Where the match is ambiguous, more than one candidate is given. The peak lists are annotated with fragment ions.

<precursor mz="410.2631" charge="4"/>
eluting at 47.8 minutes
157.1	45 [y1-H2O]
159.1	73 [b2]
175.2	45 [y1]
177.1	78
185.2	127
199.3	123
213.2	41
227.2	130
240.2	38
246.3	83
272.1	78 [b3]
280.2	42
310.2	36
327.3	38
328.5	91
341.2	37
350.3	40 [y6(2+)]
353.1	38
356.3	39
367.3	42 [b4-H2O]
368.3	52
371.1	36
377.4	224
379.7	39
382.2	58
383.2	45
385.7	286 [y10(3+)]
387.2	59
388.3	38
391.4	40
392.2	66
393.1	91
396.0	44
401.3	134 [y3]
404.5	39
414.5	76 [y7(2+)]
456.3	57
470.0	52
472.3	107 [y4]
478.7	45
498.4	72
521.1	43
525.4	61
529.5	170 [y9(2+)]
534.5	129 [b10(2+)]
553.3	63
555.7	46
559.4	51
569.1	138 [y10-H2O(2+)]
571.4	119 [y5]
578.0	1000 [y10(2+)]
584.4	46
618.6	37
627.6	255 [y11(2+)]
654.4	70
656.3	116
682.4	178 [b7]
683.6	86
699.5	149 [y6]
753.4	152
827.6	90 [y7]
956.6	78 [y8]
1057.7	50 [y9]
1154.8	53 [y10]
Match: SAILVPTEKKVAIIR, 0.99
Mods: none | Chemical formula: C75H136N20O20 | Monoisotopic mass: 1637.0240 Da | Precursor mass error: -0.4 ppm | Matched intensity: 55% | Backbone bonds with an ion: 12 of 14 | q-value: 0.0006 | From protein: Microtubule-associated protein (MAP2, A0A6J0SJ26) | Residues: 1758-1772 | Organism: Pogona vitticeps | Stretches of unproven order: S1-A2

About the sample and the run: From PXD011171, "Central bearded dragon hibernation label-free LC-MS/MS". Source species: Pogona vitticeps. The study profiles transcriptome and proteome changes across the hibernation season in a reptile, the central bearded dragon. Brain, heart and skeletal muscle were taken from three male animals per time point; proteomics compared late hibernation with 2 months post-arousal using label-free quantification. Proteins were cut into peptides with trypsin. MS instrument: Orbitrap Fusion Lumos. Fragment tolerance: 0.5 m/z.